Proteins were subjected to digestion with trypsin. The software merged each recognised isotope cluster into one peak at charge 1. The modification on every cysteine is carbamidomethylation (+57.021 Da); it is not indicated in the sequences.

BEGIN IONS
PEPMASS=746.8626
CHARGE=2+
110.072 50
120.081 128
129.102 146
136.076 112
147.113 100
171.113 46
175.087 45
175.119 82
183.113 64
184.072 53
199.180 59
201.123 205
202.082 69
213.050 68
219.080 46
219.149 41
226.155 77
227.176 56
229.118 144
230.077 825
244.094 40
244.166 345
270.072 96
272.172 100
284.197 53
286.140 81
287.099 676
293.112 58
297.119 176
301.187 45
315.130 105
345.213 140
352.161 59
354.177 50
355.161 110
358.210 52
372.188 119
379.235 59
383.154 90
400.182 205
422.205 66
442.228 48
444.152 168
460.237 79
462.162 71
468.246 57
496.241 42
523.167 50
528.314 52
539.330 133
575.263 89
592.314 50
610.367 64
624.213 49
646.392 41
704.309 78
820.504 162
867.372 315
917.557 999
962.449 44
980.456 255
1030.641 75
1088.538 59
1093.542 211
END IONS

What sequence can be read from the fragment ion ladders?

The precursor m/z of 746.8626 at charge 2+ translates to a neutral mass of 1491.711 Da.

y ions read from the C-terminal end; the starting point is water plus a proton (19.018):
y1 147.113: +128.095 = K
y2 244.166: +97.053 = P
y3 345.213: +101.047 = T
y4 460.237: +115.024 = D
y5 575.263: +115.026 = D
y6 704.309: +129.046 = E
y7 867.372: +163.063 = Y
y8 980.456: +113.084 = L/I
y9 1093.542: +113.086 = L/I
End of the y ladder to MH+: 399.18 = residues not identified by this step

Stepping through the b ions from the N-terminus, beginning from a proton (1.007):
b2 230.077: +229.070 = a gap (could be D + N, in either order)
b3 287.099: +57.022 = G
b4 400.182: +113.083 = L/I

That gives {229.070}GLLLYEDDTPK; these steps do not settle the rest. I and L are not distinguished.

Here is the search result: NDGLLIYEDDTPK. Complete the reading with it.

Gap 229.070 -> ND (229.070)
Calculated mass 1491.709 Da; observed 1491.711 Da.

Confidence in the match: 99%
Identified fragments: y1-18 (129.102) | imm. Y (136.076) | y1 (147.113) | internal GL (171.113) | internal LL-28 (199.180) | a2 (202.082) | b2-17 (213.050) | y2-18 (226.155) | internal LL (227.176) | b2 (230.077) | y2 (244.166) | b3-17 (270.072) | internal GLL (284.197) | internal DGL (286.140) | b3 (287.099) | internal YE (293.112) | y3 (345.213) | a4 (372.188) | b4-17 (383.154) | b4 (400.182) | y4-18 (442.228) | y4 (460.237) | b5-17 (496.241) | internal YEDD (523.167) | y5 (575.263) | y6 (704.309) | y7 (867.372) | y8-18 (962.449) | y8 (980.456) | y9 (1093.542)